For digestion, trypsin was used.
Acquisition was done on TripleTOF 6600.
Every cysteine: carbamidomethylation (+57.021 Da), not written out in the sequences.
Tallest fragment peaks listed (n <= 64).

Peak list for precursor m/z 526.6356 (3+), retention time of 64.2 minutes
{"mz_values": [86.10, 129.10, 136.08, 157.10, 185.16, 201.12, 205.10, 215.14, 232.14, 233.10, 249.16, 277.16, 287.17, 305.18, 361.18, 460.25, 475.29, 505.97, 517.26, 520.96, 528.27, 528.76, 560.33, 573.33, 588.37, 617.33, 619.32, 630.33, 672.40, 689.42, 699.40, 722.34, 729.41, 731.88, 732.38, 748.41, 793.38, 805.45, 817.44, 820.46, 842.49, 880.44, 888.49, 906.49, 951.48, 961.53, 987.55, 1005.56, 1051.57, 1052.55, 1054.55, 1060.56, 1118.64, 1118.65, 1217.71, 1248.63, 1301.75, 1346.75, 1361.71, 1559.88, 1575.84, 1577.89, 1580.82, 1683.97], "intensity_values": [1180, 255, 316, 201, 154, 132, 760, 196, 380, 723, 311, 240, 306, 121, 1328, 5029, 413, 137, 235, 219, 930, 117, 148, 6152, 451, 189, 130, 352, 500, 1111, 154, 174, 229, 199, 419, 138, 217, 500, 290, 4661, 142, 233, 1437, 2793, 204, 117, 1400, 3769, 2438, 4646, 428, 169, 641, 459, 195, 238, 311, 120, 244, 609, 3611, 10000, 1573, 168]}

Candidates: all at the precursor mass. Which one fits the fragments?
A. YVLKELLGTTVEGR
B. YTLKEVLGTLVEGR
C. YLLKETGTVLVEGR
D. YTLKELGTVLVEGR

C, sequence YLLKETGTVLVEGR.

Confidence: confident, 99%
Peak labels: 86.10 [Imm-L/I], 136.08 [Imm-Y], 201.12 [int(TV)], 232.14 [y(2)], 249.16 [a(2)], 277.16 [b(2)], 287.17 [y(5)++], 361.18 [y(3)], 460.25 [y(4)], 520.96 [p-NH3+++], 573.33 [y(5)], 672.40 [y(6)], 699.40 [y(13)-NH3++], 805.45 [b(7)], 888.49 [b(8)-H2O], 906.49 [b(8)], 987.55 [b(9)-H2O], 1005.56 [b(9)], 1060.56 [y(10)], 1118.64 [b(10)], 1217.71 [b(11)], 1301.75 [y(12)], 1346.75 [b(12)], 1577.89 [p]
Likely interfering peptide: TMMTLGLTGK, 2+, precursor 526.78. Ions: 233.10 [b(2)], 305.18 [y(3)], 475.29 [y(5)], 588.37 [y(6)], 689.42 [y(7)], 820.46 [y(8)]